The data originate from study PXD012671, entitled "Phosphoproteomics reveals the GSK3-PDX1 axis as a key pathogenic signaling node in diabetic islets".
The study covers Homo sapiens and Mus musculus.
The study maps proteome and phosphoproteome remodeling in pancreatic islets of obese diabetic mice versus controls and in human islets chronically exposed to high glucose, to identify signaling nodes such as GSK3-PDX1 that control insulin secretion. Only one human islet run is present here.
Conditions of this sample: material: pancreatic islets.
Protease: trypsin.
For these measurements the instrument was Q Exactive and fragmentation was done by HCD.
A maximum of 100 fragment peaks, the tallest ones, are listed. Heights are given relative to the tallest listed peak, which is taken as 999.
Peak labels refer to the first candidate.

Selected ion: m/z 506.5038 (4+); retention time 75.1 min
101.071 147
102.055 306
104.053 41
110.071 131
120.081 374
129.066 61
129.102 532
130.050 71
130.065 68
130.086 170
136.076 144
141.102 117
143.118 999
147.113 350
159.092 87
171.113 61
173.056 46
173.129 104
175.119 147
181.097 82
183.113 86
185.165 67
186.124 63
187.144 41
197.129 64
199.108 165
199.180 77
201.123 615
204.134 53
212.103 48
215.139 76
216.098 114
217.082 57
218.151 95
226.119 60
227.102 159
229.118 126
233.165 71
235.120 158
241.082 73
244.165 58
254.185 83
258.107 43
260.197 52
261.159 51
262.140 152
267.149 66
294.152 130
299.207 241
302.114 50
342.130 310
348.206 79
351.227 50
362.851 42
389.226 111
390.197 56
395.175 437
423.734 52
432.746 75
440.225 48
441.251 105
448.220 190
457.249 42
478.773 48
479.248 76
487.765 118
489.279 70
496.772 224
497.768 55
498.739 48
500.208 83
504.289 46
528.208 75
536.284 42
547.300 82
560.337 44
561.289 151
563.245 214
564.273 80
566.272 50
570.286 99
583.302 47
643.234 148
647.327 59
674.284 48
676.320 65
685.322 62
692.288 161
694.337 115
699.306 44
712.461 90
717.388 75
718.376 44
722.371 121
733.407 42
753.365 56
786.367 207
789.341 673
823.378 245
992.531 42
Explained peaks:
- 147.113: y1
- 262.140: y2
- 448.220: y3
- 563.245: y4
- 692.288: y5
- 789.341: y6
- 395.175: y6^2+
- 171.113: b1
- 299.207: b2
- 389.226: b6^2+
- 432.746: b7^2+
- 992.531: b8
- 496.772: b8^2+
- 561.289: b9^2+
- 129.102: y1-H2O
- 130.086: y1-NH3
- 216.098: y3-NH3^2+
- 674.284: y5-H2O
- 141.102: b2-H2O^2+
- 423.734: b7-H2O^2+
- 487.765: b8-H2O^2+
- 722.371: b12-NH3^2+
- 143.118: a1
- 342.130: internal PED
- 348.206: internal PHL
- 528.208: internal PEDW
- 566.272: internal PHLMS
- 643.234: internal PEDWD
- 694.337: internal PHLMSQ
- 101.071: immonium Q
- 102.055: immonium E
- 104.053: immonium M
- 110.071: immonium H
- 159.092: immonium W
First choice: [Carbamidomethyl]-IKPHLMSQELPEDWDK
Reliability: 0.80
Lower-ranked matches: none of these (prob. 0.20)
Precursor neutral mass: 2021.986 Da